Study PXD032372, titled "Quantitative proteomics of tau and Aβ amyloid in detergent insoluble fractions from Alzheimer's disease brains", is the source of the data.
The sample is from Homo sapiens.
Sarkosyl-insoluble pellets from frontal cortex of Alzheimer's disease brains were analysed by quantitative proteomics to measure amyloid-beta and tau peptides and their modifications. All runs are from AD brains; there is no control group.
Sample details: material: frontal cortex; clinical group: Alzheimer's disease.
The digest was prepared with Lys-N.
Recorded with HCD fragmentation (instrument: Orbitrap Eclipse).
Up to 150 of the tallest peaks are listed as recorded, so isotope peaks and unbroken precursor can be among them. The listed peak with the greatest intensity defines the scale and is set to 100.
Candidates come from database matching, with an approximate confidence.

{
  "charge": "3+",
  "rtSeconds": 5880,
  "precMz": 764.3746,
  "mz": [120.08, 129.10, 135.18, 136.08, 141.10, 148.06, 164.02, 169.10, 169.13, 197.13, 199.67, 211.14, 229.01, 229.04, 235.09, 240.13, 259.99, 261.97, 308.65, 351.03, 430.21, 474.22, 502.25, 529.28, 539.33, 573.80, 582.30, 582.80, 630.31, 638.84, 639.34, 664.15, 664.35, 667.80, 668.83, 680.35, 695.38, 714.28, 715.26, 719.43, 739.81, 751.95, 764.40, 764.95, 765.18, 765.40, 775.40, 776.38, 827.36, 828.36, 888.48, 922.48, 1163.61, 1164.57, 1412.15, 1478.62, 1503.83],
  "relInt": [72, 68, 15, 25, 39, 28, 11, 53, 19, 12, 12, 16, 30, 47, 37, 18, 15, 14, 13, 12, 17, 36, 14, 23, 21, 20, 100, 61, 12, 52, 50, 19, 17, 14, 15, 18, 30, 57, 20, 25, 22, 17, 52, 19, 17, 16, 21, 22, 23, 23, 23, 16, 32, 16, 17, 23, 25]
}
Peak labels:
148.06 y1
235.09 y2
474.22 y5
775.40 b7
888.48 b8
1478.62 b13
136.08 imm. Y
Best hit: KPYEGSILEADC[Carbamidomethyl]DILIPAASE
Match confidence: 0.90
Could also be: none close
Chemical formula: C100H159N23O36S; Theoretical neutral mass: 2290.1039 Da; Error: -0.8 ppm; Matched intensity: 12%; From protein: Glutamate dehydrogenase 1, mitochondrial (GLUD1, P00367); Organism: Homo sapiens; Observed mass: 2290.102 Da